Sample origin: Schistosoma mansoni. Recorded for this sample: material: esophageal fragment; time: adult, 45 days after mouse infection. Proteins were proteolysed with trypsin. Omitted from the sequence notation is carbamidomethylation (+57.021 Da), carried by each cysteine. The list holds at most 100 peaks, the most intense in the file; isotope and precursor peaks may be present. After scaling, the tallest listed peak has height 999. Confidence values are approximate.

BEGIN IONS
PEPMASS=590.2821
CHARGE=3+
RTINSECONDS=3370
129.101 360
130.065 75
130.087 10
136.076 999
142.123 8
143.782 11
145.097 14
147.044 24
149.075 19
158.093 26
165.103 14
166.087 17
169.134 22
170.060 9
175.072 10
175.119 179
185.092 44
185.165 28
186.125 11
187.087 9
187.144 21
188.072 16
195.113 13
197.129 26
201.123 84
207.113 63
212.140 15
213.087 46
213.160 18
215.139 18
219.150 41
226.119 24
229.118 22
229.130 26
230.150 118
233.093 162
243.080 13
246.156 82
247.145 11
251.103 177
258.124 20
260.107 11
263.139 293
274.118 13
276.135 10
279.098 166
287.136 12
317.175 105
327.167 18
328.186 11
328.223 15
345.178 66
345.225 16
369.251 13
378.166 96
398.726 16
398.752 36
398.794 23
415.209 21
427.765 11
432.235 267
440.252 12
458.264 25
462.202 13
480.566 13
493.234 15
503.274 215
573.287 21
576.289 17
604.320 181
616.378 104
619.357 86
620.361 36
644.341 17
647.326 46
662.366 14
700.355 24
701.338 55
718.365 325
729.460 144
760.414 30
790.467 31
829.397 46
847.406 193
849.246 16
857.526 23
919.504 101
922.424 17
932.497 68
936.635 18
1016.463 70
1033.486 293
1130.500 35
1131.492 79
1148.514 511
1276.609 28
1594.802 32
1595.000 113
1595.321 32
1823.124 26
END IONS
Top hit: YDITKDWENTAWAR
Certainty: confident
Also possible: none
Calculated monoisotopic mass: 1767.8216 Da; Cleavages seen: 11 of 13; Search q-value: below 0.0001; Species: Schistosoma mansoni; Measured neutral mass: 1767.824 Da
Peak assignments: immonium Y (136.08), y1-NH3 (158.09), y1 (175.12), IT-CO internal (187.14), IT-H2O internal (197.13), DI-CO internal (201.12), TK-H2O internal (212.14), IT internal (215.14), DI internal (229.12), y2-NH3 (229.13), TK internal (230.15), y2 (246.16), a2 (251.10), AW internal (258.12), b2 (279.10), NTA internal (287.14), TKD-H2O internal (327.17), TKD internal (345.18), y3-NH3 (415.21), y3 (432.24), DITK internal (458.26), b4 (493.23), y4 (503.27), y5 (604.32), y6-H2O (700.36), y6-NH3 (701.34), y6 (718.37), y7-H2O (829.40), y7 (847.41), b7 (922.42), y8-NH3 (1016.46), y8 (1033.49), y9-H2O (1130.50), y9-NH3 (1131.49), y9 (1148.51), y10 (1276.61)